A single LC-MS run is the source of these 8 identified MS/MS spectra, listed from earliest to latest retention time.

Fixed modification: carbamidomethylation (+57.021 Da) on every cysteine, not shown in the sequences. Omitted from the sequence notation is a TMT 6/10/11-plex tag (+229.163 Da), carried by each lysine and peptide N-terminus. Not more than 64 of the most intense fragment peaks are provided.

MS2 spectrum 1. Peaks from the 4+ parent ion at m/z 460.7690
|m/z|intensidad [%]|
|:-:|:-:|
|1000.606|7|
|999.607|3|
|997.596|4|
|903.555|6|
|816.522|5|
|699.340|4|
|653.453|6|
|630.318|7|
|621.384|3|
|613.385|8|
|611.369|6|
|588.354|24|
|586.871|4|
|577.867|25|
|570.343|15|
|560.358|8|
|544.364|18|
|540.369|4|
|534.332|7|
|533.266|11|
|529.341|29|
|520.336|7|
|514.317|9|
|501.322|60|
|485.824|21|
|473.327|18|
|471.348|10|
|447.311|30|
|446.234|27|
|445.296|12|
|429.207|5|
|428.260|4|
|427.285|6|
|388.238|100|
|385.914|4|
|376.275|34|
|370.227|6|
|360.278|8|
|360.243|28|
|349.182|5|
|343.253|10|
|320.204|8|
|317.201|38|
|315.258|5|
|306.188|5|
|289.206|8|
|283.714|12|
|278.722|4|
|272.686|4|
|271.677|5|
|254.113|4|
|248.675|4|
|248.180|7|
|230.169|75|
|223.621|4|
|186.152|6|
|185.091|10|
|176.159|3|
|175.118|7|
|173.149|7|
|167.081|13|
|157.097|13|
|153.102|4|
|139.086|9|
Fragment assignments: 376.275: y1 +K | 447.311: y2 +A | 544.364: y3 +P | 272.686: y3++ | 317.201: b1 +S | 388.238: b2 +A | 501.322: b3 +L | 588.354: b4 +S | 613.385: y4-H3PO4 | 485.824: y5-H3PO4++ | 529.341: y6-H3PO4++ | 577.867: y7-H3PO4++ | 621.384: y8-H3PO4++ | 370.227: b2-H2O | 570.343: b4-H2O | 289.206: a1 | 360.243: a2 | 473.327: a3 | 560.358: a4 | 157.097: internal-SP-CO | 167.081: internal-SP-H2O | 185.091: internal-SP | 427.285: internal-SK-H2O | 445.296: internal-SK | 230.169: tag ion
Rank 1: SALSPSKS[+79.9663]PAK
Assignment confidence: 0.98
Mass error: -0.4 ppm
Backbone bonds with an ion: 7 of 10
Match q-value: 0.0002
Order not fixed by the main ion series: P5-S8

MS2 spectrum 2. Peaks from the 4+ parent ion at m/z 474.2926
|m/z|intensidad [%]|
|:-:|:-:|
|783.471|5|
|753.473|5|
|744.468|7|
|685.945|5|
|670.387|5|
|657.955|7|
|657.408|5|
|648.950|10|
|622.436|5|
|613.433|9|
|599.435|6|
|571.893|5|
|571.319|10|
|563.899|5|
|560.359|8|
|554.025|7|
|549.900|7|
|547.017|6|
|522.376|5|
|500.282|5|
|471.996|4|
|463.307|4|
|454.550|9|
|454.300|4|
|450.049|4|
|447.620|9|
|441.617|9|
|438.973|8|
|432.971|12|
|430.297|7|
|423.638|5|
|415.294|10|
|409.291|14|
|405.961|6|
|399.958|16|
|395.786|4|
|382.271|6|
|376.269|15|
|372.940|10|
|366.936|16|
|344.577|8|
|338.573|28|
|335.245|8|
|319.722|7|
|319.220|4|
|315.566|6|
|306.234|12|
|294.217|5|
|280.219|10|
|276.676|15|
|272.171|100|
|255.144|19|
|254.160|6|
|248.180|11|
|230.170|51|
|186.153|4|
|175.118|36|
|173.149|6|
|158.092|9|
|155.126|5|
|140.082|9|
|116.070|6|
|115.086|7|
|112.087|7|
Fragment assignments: 175.118: y1 +R | 272.171: y2 +P | 500.282: y4 +VE | 571.319: y5 +A | 670.387: y6 +V | 783.471: y7 +I | 294.217: b1++ +K | 315.566: b2+++ +K | 158.092: y1-NH3 | 254.160: y2-H2O | 255.144: y2-NH3 | 563.899: b4-H3PO4++ | 613.433: b5-H3PO4++ | 648.950: b6-H3PO4++ | 112.087: imm. R-NH3 | 230.170: tag ion
Rank 1: KKS[+79.9663]IVAVEPR
Assignment confidence: 0.99
Mass error: -0.4 ppm
Backbone bonds with an ion: 8 of 9
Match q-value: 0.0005
Order not fixed by the main ion series: V7-E8

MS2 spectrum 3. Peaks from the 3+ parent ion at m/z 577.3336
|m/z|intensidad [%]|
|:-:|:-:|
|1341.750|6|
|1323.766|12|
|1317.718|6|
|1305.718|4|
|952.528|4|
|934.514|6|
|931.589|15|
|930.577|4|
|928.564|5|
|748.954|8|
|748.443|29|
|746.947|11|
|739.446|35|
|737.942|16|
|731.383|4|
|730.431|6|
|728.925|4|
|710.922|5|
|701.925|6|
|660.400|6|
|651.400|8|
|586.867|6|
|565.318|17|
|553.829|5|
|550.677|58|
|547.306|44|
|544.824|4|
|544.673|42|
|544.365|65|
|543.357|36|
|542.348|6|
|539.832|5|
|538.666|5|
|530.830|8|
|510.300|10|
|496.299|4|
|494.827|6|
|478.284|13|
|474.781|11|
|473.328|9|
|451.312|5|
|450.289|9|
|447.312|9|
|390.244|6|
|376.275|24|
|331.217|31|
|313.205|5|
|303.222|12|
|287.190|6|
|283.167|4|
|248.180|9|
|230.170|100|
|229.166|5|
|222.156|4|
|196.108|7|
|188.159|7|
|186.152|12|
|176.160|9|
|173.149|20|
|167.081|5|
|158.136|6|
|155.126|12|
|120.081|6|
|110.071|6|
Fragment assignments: 376.275: y1 +K | 447.312: y2 +A | 544.365: y3 +P | 451.312: y4++ +K | 494.827: y5++ +S | 543.357: y6++ +P | 331.217: b1 +T | 478.284: b2 +F | 651.400: y8-H3PO4++ | 547.306: b3-H3PO4 | 731.383: b5-H3PO4 | 544.824: b6-H3PO4++ | 303.222: a1 | 450.289: a2 | 544.673: precursor-H3PO4+++ | 542.348: internal-PSK | 120.081: imm. F | 230.170: tag ion
Rank 1: TFS[+79.9663]PSKPAK
Assignment confidence: 0.98
Mass error: +0.3 ppm
Backbone bonds with an ion: 8 of 8
Order not fixed by the main ion series: none

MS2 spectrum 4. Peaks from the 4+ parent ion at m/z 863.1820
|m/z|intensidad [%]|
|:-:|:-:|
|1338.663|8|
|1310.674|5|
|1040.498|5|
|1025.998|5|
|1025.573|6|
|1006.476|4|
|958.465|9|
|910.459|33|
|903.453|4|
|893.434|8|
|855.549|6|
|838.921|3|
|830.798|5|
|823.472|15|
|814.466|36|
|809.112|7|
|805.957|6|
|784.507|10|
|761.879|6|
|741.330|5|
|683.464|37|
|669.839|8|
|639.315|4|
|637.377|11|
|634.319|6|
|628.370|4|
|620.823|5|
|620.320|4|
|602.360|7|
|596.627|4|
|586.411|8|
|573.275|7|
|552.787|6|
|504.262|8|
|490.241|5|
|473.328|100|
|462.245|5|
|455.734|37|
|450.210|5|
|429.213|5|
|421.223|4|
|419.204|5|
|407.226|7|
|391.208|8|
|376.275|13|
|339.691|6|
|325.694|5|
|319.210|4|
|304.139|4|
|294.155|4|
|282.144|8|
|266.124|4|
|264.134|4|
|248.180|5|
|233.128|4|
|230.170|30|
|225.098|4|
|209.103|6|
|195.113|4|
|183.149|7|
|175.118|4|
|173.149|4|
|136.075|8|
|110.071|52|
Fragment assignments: 376.275: y1 +K | 473.328: y2 +P | 586.411: y3 +L | 683.464: y4 +P | 784.507: y5 +T | 855.549: y6 +A | 637.377: y10++ | 339.691: b3++ +YRE | 421.223: b4++ +Y | 628.370: y10-H2O++ | 910.459: b5-H3PO4 | 455.734: b5-H3PO4++ | 504.262: b6-H3PO4++ | 552.787: b7-H3PO4++ | 634.319: b8-H3PO4++ | 1338.663: b9-H3PO4 | 669.839: b9-H3PO4++ | 761.879: b11-H3PO4++ | 958.465: b14-H3PO4++ | 195.113: internal-PP | 209.103: internal-HA | 225.098: internal-SH | 264.134: internal-PPS-H2O | 266.124: internal-HQ | 282.144: internal-PPS | 419.204: internal-PPSH | 429.213: internal-PPYA | 450.210: internal-PSHQ | 490.241: internal-PPSHA | 741.330: internal-PSHQQY | 110.071: imm. H | 136.075: imm. Y | 230.170: tag ion
Rank 1: YREYS[+79.9663]PPYAPSHQQYPPSHATPLPK
Assignment confidence: 0.99
Mass error: -0.6 ppm
Backbone bonds with an ion: 9 of 24
Order not fixed by the main ion series: Y1-E3, S5-Y15, P16-H19

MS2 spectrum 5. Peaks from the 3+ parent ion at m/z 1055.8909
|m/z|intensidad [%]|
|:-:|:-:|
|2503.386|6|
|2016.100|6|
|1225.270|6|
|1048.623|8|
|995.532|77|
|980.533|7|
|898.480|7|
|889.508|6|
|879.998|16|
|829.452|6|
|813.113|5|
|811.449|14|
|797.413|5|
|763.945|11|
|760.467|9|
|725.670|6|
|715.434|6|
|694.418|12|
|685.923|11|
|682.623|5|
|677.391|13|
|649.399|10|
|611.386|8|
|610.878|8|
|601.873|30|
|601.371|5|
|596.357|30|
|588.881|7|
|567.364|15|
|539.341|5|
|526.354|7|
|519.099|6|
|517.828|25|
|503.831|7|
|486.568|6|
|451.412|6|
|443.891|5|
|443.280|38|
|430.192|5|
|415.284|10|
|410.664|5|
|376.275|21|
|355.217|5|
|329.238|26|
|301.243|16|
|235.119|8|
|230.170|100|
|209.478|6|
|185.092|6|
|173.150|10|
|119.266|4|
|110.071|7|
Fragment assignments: 376.275: y1 +K | 539.341: y2 +Y | 596.357: y3 +G | 811.449: y5 +SQ | 898.480: y6 +S | 995.532: y7 +P | 329.238: b1 +V | 443.280: b2 +N | 677.391: b4 +PH | 517.828: b5++ +K | 567.364: b6++ +V | 601.873: b7-H3PO4++ | 685.923: b9-H3PO4++ | 879.998: b13-H3PO4++ | 980.533: b15-H3PO4++ | 301.243: a1 | 415.284: a2 | 649.399: a4 | 185.092: internal-PS | 235.119: internal-PH | 430.192: internal-DSNI | 110.071: imm. H | 230.170: tag ion
Rank 1: VNPHKVS[+79.9663]PASSVDSNIPSSQGYK
Assignment confidence: 0.90
Mass error: +1.0 ppm
Backbone bonds with an ion: 11 of 22
Order not fixed by the main ion series: P3-H4, S7-I16, S19-Q20

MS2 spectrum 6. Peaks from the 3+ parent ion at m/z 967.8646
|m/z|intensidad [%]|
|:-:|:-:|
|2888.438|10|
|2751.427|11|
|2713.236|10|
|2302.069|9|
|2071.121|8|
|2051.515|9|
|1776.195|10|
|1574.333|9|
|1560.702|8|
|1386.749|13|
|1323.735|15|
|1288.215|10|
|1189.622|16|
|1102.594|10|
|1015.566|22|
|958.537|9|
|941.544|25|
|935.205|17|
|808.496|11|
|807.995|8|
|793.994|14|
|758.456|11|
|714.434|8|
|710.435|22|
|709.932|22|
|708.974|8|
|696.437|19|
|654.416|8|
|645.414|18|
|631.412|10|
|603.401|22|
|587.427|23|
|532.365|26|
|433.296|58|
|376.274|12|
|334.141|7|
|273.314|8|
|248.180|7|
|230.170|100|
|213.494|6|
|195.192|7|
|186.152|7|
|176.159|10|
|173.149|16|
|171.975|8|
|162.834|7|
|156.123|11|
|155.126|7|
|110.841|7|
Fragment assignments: 376.274: y1 +K | 433.296: y2 +G | 532.365: y3 +V | 603.401: y4 +A | 958.537: y7 +PEE | 1015.566: y8 +G | 1102.594: y9 +S | 1189.622: y10 +S | 587.427: b1 +K | 714.434: y5-H2O | 645.414: b5-H3PO4++ | 709.932: b6-H3PO4++ | 758.456: b7-H3PO4++ | 807.995: b8-H3PO4++ | 935.205: precursor-H3PO4+++ | 230.170: tag ion | 710.435: b6-H3PO4++ isotope | 808.496: b8-H3PO4++ isotope
Rank 1: KFS[+79.9663]KEEPVSSGPEEAVGK
Assignment confidence: 0.99
Mass error: +0.4 ppm
Backbone bonds with an ion: 9 of 17
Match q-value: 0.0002
Order not fixed by the main ion series: F2-V8, P12-E14

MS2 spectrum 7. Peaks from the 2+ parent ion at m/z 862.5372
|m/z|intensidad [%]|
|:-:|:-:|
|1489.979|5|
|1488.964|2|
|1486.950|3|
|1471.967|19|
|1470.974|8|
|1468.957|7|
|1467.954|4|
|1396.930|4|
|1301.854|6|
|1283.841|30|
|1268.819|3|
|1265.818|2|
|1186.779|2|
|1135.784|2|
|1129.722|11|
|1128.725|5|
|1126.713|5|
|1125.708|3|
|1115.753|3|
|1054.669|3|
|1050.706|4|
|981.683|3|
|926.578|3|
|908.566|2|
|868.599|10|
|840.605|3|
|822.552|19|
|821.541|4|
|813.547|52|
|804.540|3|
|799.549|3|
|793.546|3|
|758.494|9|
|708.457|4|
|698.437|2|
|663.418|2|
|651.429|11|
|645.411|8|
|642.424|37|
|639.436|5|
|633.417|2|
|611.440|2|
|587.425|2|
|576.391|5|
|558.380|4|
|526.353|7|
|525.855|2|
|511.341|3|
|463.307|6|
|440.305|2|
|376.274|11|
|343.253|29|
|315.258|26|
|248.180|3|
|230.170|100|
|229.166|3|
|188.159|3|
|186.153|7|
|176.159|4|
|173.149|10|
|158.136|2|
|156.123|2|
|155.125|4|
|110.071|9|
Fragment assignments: 376.274: y1 +K | 463.307: y2 +S | 576.391: y3 +I | 343.253: b1 +L | 440.305: b2 +P | 511.341: b3 +A | 868.599: b4 +K | 981.683: b5 +L | 558.380: y3-H2O | 645.411: y4-H3PO4 | 758.494: y5-H3PO4 | 1115.753: y6-H3PO4 | 1186.779: y7-H3PO4 | 1283.841: y8-H3PO4 | 642.424: y8-H3PO4++ | 1050.706: b6-H3PO4 | 525.855: b6-H3PO4++ | 315.258: a1 | 840.605: a4 | 813.547: precursor-H3PO4++ | 526.353: internal-PAK | 639.436: internal-PAKL | 230.170: tag ion
Rank 1: LPAKLS[+79.9663]ISK
Assignment confidence: 0.99
Mass error: -1.1 ppm
Backbone bonds with an ion: 8 of 8
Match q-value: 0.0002
Order not fixed by the main ion series: none

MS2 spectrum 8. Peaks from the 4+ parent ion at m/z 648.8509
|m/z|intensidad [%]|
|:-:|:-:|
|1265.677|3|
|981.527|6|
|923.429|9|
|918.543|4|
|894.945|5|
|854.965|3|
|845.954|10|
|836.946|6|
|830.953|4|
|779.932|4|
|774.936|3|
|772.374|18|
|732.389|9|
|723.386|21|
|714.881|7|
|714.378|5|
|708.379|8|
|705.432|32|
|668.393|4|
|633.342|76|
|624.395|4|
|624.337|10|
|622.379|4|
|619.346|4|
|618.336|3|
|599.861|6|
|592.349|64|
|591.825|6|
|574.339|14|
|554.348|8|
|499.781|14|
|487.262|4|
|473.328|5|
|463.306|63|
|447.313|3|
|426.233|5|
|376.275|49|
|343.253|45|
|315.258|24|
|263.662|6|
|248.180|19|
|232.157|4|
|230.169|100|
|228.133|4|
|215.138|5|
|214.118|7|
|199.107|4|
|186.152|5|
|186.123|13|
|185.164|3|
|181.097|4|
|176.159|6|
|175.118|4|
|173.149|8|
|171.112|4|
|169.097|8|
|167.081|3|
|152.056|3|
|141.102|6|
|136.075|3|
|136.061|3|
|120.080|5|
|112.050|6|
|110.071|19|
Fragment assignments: 376.275: y1 +K | 463.306: y2 +S | 232.157: y2++ | 592.349: y3 +E | 705.432: y4 +L | 918.543: y6 +NV | 343.253: b1 +L | 554.348: b3 +PN | 668.393: b4 +N | 499.781: b7++ +SSR | 591.825: b9++ +PS | 894.945: b14++ | 574.339: y3-H2O | 981.527: b7-NH3 | 1265.677: b10-H3PO4 | 633.342: b10-H3PO4++ | 732.389: b12-H3PO4++ | 772.374: b12-H2O++ | 845.954: b14-H3PO4++ | 315.258: a1 | 171.112: internal-PT-CO | 181.097: internal-PT-H2O | 186.123: internal-NV-CO | 199.107: internal-PT | 214.118: internal-NV | 215.138: internal-TI | 228.133: internal-IN | 426.233: internal-PTIN | 230.169: tag ion
Rank 1: LPNNSSRPST[+79.9663]PTINVLESK
Assignment confidence: 0.95
Mass error: +0.7 ppm
Backbone bonds with an ion: 11 of 18
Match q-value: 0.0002
Order not fixed by the main ion series: P2-N3, S5-R7, P8-S9, T10-I13

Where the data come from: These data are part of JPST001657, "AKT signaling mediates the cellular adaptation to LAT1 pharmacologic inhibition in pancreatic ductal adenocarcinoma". Source organism: Homo sapiens. The study asks how pancreatic cancer cells adapt to pharmacologic inhibition of the amino acid transporter LAT1. MIA PaCa-2 cells were treated with the LAT1 inhibitor JPH203, and a second experiment combined it with the AKT inhibitor MK-2206. Each experiment is one TMT-multiplexed set: the phosphoproteomics set was enriched by IMAC and run as several fractions, and the combination set was run as two runs. Digestion of the proteins employed trypsin. MS/MS acquired on Q Exactive.